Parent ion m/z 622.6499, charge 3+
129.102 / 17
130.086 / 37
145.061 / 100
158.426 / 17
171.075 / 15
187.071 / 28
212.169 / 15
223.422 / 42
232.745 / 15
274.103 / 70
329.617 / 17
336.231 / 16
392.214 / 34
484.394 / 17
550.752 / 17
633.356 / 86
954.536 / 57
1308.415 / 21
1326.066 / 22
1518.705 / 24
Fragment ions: y4 at 392.21, y7 at 633.36, y10 at 954.54, b2 at 145.06, b3 at 274.10, y1-H2O at 129.10, y1-NH3 at 130.09, int(GE) at 187.07
Leading candidate: SGESVDSHIAHIAVATGSK
P(correct): 0.90
Other possibilities: -
Chemical formula: C78H128N24O29; Monoisotopic mass: 1864.9279 Da; Error: -0.0 ppm; Share of listed intensity explained: 64%; Bond coverage: 5 of 18; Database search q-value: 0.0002; Protein's organism: Nitrososphaera viennensis; Observed mass: 1864.928 Da; Order not fixed by the main ion series: S1-G2, S4-I9, A10-I12, A13-A15, T16-K19

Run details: Species sampled: Nitrososphaera viennensis EN76. Recorded for this sample: strain: EN76; material: cells; treatment: copper limitation (TETA chelator); time: 13 days; extract: TRIzol protein extract. enzyme=trypsin. The mass spectrometer was Q Exactive Plus. The peak lists were processed by MaxQuant, which moves fragments of known charge to their 1+ m/z.